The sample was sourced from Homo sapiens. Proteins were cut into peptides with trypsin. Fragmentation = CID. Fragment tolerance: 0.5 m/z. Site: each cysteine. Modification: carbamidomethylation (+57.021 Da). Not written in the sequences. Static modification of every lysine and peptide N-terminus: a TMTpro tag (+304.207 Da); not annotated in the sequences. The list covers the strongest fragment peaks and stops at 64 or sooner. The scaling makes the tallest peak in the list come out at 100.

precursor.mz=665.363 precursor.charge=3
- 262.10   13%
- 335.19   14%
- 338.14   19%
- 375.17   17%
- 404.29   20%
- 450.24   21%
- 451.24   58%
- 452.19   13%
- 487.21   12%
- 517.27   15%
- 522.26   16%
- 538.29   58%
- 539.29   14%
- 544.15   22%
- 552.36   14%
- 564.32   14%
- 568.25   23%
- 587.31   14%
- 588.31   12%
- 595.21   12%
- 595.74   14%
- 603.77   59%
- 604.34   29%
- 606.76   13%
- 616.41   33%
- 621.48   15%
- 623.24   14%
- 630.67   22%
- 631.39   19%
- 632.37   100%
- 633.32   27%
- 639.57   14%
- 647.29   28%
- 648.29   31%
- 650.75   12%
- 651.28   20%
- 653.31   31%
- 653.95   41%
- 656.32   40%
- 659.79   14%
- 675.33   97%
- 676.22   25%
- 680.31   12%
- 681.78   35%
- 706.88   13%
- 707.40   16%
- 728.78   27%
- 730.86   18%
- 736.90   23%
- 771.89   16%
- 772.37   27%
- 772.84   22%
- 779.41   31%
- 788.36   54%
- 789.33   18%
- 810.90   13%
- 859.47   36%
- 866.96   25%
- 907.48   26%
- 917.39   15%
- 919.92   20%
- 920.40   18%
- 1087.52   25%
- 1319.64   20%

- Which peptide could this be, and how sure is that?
  VLDFQNNAIHYISR (confidence 0.99)

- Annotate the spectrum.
  262.10 y2; 338.14 y5(2+); 375.17 y3; 404.29 b1; 487.21 y8(2+); 517.27 b2; 538.29 y4; 539.29 y4 isotope; 544.15 y9(2+); 568.25 b7(2+); 603.77 b8(2+); 632.37 b3; 633.32 b3 isotope; 675.33 y5; 676.22 y5 isotope; 681.78 y11(2+); 728.78 b10(2+); 779.41 b4; 788.36 y6; 789.33 y6 isotope; 810.90 b11(2+); 859.47 y7; 866.96 b12(2+); 907.48 b5; 1087.52 y9; 1319.64 b9